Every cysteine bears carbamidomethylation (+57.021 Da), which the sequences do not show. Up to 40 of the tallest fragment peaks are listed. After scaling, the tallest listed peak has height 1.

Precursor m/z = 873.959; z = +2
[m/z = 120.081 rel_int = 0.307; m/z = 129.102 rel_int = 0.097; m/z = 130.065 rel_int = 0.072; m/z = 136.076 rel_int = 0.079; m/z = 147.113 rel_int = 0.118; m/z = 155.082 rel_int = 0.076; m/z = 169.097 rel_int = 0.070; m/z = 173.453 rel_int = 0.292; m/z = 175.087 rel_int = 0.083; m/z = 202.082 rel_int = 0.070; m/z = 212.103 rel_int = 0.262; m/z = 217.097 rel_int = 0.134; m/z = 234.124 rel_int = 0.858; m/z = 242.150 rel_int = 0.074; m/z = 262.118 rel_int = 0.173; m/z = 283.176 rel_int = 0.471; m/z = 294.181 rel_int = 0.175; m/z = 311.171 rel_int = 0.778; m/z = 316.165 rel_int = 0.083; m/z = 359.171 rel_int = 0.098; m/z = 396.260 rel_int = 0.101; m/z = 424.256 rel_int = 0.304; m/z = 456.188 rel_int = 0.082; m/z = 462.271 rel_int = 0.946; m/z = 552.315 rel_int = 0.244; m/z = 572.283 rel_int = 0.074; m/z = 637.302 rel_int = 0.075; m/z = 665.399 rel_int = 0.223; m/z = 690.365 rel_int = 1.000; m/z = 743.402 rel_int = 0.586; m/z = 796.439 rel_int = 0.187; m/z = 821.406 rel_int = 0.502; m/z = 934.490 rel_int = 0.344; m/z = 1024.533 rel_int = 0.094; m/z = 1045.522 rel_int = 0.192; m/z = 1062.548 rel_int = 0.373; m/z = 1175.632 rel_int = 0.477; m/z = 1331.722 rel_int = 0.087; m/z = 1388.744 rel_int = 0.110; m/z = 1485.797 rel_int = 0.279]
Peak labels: 147.113 y1 +K, 294.181 y2 +F, 462.271 y4 +PA, 690.365 y6 +PM, 821.406 y7 +M, 934.490 y8 +L, 1062.548 y9 +Q, 1175.632 y10 +I, 1331.722 y12 +GV, 1388.744 y13 +G, 1485.797 y14 +P, 743.402 y14++, 262.118 b2 +NF, 359.171 b3 +P, 572.283 b6 +GGV, 129.102 y1-H2O, 1045.522 y9-NH3, 456.188 b5-NH3, 234.124 a2, 155.082 PG internal, 169.097 PA internal, 212.103 PGG internal, 242.150 IQ internal, 311.171 PGGV internal, 316.165 PAF internal, 424.256 PGGVI internal, 552.315 PGGVIQ internal, 120.081 imm(F)
Matches:
#1 NFPGGVIQLMPMPAFK (confidence 0.99)
Share of listed intensity explained: 82%
Cleavages seen: 11 of 15
Protein: Fumarate reductase iron-sulfur subunit (frdB, A0AA86ALI7)
Protein positions: 74-89
Species: Sulfurospirillum multivorans
Stretches of unproven order: N1-F2, G5-V6, P11-M12, P13-A14

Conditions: The study covers Sulfurospirillum multivorans and Sulfurospirillum cavolei NBRC 109482. Sample details: material: cells; extract: crude extract, short SDS gel cleanup. For digestion, trypsin was used. The instrument in this experiment was Orbitrap Fusion; ions were fragmented by HCD.